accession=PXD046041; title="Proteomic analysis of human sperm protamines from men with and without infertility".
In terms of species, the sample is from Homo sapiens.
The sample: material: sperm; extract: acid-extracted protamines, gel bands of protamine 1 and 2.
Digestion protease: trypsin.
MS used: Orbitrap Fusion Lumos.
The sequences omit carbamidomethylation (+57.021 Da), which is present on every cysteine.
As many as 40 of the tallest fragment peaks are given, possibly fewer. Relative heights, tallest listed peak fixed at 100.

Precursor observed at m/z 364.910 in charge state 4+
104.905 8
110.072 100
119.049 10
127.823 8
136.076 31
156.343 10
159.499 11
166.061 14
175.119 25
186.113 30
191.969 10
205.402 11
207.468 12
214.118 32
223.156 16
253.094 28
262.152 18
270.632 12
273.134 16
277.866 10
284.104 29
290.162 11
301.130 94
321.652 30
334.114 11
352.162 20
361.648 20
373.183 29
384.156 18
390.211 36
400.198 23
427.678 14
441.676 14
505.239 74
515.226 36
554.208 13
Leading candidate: YHVDANDHDQSR
Confidence: secure
Formula: C59H85N21O23 | Share of listed intensity explained: 65% | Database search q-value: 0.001 | Protein: Semenogelin-1 (SEMG1, P04279) | Protein's organism: Homo sapiens | Measured neutral mass: 1455.611 Da | Peptide ends: one end was not made by the enzyme | Order not shown by the fragments: Y1-H2, A5-D7
Interpreted peaks:
104.905 8 ?
110.072 100 imm. H
119.049 10 ?
127.823 8 ?
136.076 31 imm. Y
156.343 10 ?
159.499 11 ?
166.061 14 ?
175.119 25 y_1
186.113 30 ?
191.969 10 ?
205.402 11 ?
207.468 12 ?
214.118 32 ?
223.156 16 ?
253.094 28 int(DH)
262.152 18 y_2
270.632 12 ?
273.134 16 a_2
277.866 10 ?
284.104 29 ?
290.162 11 ?
301.130 94 b_2
321.652 30 y_5²⁺
334.114 11 ?
352.162 20 int(HVD)
361.648 20 ?
373.183 29 y_3-NH3
384.156 18 ?
390.211 36 y_3
400.198 23 b_3
427.678 14 y_7-NH3²⁺
441.676 14 ?
505.239 74 y_4
515.226 36 b_4
554.208 13 ?